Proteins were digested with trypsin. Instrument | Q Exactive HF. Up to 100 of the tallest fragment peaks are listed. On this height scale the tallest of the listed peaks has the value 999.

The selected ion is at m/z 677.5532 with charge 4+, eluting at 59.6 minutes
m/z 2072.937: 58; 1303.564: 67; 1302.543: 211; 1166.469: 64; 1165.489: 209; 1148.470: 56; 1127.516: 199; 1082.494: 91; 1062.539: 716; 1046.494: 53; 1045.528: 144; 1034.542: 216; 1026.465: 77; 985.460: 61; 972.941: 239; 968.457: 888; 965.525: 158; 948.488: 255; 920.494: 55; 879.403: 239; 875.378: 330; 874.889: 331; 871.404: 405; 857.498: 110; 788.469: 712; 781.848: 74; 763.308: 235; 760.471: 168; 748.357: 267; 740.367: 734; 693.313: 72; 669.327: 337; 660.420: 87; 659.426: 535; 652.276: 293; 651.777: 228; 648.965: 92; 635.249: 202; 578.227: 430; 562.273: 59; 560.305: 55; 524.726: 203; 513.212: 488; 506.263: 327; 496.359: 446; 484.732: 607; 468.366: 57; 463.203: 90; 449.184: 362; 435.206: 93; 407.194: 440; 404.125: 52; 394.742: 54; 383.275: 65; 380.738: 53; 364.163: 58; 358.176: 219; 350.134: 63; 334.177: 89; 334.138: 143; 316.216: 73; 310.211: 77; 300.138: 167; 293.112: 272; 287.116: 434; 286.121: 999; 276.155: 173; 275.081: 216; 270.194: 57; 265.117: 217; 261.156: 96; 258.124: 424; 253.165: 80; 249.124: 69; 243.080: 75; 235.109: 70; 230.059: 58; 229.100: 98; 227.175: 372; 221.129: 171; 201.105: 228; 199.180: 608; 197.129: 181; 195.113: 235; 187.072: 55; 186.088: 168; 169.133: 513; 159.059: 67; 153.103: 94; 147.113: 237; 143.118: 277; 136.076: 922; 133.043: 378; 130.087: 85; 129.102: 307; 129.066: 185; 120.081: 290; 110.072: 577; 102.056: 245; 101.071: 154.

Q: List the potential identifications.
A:
1. [+26.0157]-VC[+57.0215]YEGQPVGEFIHC[+57.0215]LQNHPEHM (confidence 90%)

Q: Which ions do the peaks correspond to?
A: 101.071 immonium Q | 102.056 immonium E | 110.072 immonium H | 120.081 immonium F | 133.043 immonium C(cam) | 136.076 immonium Y | 258.124 a2 | 286.121 b2 | 287.116 y2 | 334.138 int GEF | 350.134 int YEG | 364.163 int HPE | 449.184 b3 | 513.212 y4 | 578.227 b4 | 635.249 b5 | 648.965 y16+++ | 651.777 y10++ | 652.276 y10++ isotope | 763.308 b6 | 781.848 y12++ | 874.889 y14++ | 972.941 y16++ | 1148.470 y9-NH3 | 1165.489 y9 | 1302.543 y10 | 2072.937 y17